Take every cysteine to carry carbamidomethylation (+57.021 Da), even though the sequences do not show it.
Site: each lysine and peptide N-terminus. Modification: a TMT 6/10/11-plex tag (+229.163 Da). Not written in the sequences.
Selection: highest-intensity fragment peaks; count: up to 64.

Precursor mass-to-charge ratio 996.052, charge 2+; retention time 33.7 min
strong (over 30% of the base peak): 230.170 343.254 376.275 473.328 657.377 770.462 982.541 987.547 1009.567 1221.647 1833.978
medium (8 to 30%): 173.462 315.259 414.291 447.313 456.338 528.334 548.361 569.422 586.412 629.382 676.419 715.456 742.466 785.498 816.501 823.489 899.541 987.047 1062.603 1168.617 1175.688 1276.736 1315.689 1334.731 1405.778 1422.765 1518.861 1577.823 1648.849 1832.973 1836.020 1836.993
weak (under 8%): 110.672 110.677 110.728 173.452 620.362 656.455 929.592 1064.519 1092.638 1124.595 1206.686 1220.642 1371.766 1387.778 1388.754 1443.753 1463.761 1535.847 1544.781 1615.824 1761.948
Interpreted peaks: 376.28 is y1 +K | 447.31 is y2 +A | 548.36 is y3 +T | 676.42 is y4 +Q | 823.49 is y5 +F | 1009.57 is y6 +W | 1124.60 is y7 +D | 1221.65 is y8 +P | 1334.73 is y9 +L | 1463.76 is y10 +E | 1577.82 is y11 +N | 1648.85 is y12 +A | 343.25 is b1 +L | 414.29 is b2 +A | 528.33 is b3 +N | 657.38 is b4 +E | 770.46 is b5 +L | 982.54 is b7 +PD | 1168.62 is b8 +W | 1315.69 is b9 +F | 1443.75 is b10 +Q | 1615.82 is b12 +TA | 315.26 is a1 | 629.38 is a4 | 742.47 is a5 | 987.05 is precursor-H2O++ | 987.55 is precursor-NH3++ | 230.17 is tag ion
Top candidate: LANELPDWFQTAK [99%]
PTMs: only the fixed ones; Calculated monoisotopic mass: 1990.0930 Da; Bond coverage: 12 of 12; Species: Homo sapiens; Precursor neutral mass: 1990.089 Da

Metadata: The material is from Homo sapiens. Cleaved with trypsin. Mass spectrometer Orbitrap Fusion, fragmentation HCD.